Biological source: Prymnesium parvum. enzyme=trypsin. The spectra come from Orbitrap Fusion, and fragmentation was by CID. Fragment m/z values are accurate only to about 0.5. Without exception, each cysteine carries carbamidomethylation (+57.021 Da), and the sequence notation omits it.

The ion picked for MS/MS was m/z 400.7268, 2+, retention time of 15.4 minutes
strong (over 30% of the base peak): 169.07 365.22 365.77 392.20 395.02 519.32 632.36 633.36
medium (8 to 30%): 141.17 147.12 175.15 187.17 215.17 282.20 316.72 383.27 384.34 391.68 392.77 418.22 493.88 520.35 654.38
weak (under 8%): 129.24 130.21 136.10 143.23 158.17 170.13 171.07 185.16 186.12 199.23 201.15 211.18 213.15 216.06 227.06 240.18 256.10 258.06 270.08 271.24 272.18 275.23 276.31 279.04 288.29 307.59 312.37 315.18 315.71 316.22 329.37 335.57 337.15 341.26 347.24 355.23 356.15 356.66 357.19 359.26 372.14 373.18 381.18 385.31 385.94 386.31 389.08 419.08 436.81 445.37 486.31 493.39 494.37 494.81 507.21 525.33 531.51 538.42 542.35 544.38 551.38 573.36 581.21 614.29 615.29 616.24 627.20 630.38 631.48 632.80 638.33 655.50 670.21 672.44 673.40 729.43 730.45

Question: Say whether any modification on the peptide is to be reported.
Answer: No, none.

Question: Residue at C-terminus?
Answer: Residue: lysine (K).

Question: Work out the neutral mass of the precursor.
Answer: 799.439 Da, obtained as 2 × (m/z − 1.00728).

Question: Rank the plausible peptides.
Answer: APLTAAEK (prob. 0.99)

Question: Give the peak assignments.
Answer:
141.17  a2
147.12  y1
169.07  b2
282.20  b3
316.72  y6 2+
347.24  y3
365.22  y7 2+ or b4-H2O
383.27  b4
392.20  p-H2O 2+
418.22  y4
519.32  y5
520.35  y5 isotope
525.33  b6
632.36  y6
654.38  b7
655.50  b7 isotope
729.43  y7
730.45  y7 isotope